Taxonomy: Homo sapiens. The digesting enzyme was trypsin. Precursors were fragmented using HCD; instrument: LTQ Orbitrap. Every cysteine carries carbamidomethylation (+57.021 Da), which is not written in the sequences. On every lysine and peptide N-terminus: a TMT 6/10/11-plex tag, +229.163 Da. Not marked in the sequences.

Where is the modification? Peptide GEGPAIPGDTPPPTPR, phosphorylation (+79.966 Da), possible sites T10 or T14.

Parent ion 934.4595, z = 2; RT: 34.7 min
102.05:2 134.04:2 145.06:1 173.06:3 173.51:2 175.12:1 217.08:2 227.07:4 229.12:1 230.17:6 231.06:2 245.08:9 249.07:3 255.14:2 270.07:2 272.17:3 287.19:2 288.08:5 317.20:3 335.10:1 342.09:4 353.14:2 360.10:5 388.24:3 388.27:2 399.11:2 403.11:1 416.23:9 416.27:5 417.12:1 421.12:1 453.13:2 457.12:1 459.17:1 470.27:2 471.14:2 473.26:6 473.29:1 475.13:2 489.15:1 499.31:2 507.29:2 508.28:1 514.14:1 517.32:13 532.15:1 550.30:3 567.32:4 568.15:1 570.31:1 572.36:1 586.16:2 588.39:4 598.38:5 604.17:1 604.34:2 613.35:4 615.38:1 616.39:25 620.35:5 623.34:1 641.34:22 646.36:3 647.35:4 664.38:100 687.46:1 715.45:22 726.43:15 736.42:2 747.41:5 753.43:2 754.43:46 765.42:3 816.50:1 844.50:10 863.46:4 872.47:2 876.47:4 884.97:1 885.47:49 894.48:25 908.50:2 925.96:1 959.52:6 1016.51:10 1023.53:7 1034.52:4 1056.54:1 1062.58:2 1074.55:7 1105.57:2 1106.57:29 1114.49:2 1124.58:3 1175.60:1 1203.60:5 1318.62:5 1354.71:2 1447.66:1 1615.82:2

Localization to T10 is in line with y4 at 470.27, y5 at 567.32 and y6 at 664.38; localization to T14 is not. Position of the modification: T10. Written out: GEGPAIPGDT(+79.97)PPPTPR.

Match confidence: very strong, 99%
Marked peaks: 175.12 y1, 272.17 y2, 470.27 y4, 567.32 y5, 664.38 y6, 1114.49 y10, 287.19 b1, 416.23 b2, 473.26 b3, 570.31 b4, 641.34 b5, 754.43 b6, 908.50 b8, 1023.53 b9, 255.14 y2-NH3, 550.30 y5-NH3, 646.36 y6-H2O, 647.35 y6-NH3, 747.41 y7-H3PO4, 1016.51 y10-H3PO4, 1354.71 y14-H3PO4, 623.34 b5-H2O, 736.42 b6-H2O, 1106.57 b10-H3PO4, 388.24 a2, 613.35 a5, 726.43 a6, 885.47 precursor-H3PO4(2+), 145.06 int(GD-CO), 173.06 int(GD), 102.05 imm. E, 230.17 intact tag